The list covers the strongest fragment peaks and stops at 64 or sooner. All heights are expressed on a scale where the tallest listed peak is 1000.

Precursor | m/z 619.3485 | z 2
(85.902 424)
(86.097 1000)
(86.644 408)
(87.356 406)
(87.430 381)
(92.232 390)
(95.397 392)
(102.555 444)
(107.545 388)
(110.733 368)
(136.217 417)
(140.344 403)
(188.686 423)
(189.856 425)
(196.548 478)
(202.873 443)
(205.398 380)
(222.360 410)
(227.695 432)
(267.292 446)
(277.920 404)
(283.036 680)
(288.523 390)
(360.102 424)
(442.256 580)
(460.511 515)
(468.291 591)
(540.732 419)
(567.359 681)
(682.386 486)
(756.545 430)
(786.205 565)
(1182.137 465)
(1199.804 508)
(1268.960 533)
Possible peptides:
- LGGTNLDVPVPR (prob. 0.90)
Modifications: none
Matched intensity: 17%
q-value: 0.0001
Source protein: Far upstream element-binding protein 3-like (LOC115581238, A0A671TP45)
Protein positions: 254-265
Residues the ladder does not order: L1-L6, P9-R12
Interpreted peaks:
(85.902 424) unassigned
(86.097 1000) imm(L/I)
(86.644 408) unassigned
(87.356 406) unassigned
(87.430 381) unassigned
(92.232 390) unassigned
(95.397 392) unassigned
(102.555 444) unassigned
(107.545 388) unassigned
(110.733 368) unassigned
(136.217 417) unassigned
(140.344 403) unassigned
(188.686 423) unassigned
(189.856 425) unassigned
(196.548 478) unassigned
(202.873 443) unassigned
(205.398 380) unassigned
(222.360 410) unassigned
(227.695 432) unassigned
(267.292 446) unassigned
(277.920 404) unassigned
(283.036 680) unassigned
(288.523 390) unassigned
(360.102 424) unassigned
(442.256 580) unassigned
(460.511 515) unassigned
(468.291 591) y_4
(540.732 419) unassigned
(567.359 681) y_5
(682.386 486) y_6
(756.545 430) unassigned
(786.205 565) unassigned
(1182.137 465) unassigned
(1199.804 508) unassigned
(1268.960 533) unassigned

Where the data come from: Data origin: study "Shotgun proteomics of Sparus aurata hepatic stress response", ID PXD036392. The sample material stems from Sparus aurata. The proteins underwent trypsin digestion. For these measurements the instrument was Q Exactive.